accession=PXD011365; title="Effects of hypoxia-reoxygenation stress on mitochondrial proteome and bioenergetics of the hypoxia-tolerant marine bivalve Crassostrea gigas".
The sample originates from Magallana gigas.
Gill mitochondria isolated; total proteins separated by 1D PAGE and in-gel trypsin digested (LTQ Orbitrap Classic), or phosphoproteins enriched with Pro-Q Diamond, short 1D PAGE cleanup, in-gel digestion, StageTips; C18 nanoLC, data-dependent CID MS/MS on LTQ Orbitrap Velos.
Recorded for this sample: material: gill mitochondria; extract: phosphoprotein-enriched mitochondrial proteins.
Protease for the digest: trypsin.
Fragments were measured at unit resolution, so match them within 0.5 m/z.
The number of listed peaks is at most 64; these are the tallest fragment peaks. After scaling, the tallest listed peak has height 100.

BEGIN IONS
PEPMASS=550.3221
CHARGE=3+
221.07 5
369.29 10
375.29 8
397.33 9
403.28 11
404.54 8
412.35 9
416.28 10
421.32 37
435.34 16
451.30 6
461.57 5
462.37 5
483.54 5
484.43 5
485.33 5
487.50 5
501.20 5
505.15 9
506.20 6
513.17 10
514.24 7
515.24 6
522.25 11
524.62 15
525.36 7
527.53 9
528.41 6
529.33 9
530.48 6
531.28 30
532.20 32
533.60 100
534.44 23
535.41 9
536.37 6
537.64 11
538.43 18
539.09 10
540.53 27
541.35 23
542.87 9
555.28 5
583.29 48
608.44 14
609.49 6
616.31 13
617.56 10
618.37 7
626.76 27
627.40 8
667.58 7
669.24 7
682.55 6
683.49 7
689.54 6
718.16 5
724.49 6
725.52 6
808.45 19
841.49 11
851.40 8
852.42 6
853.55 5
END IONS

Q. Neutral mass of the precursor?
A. That works out to 1647.944 Da: (m/z − 1.00728) × 3.

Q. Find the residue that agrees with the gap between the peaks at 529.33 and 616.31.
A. The spacing comes out at 86.98. That corresponds to serine (S), residue mass 87.03.

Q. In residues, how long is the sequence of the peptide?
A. Peptide length = 14 residues.

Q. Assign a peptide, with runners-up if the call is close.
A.
- LGLLWPQPQSIIQR [firm, 99%]

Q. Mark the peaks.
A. 369.29 a4, 397.33 b4, 412.35 y7-H2O++, 416.28 y3, 421.32 y7++, 485.33 y8++, 529.33 y4, 533.60 y9++, 583.29 b5, 608.44 b11-H2O++, 616.31 y5, 617.56 b11++, 626.76 y10++, 683.49 y11++, 808.45 b7, 841.49 y7

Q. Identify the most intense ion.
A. The signal at m/z 533.60 is annotated y9++: the last 9 residues (PQPQSIIQR), charge 2+.

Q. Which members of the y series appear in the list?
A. y3, y4, y5, y7, y8, y9, y10 and y11.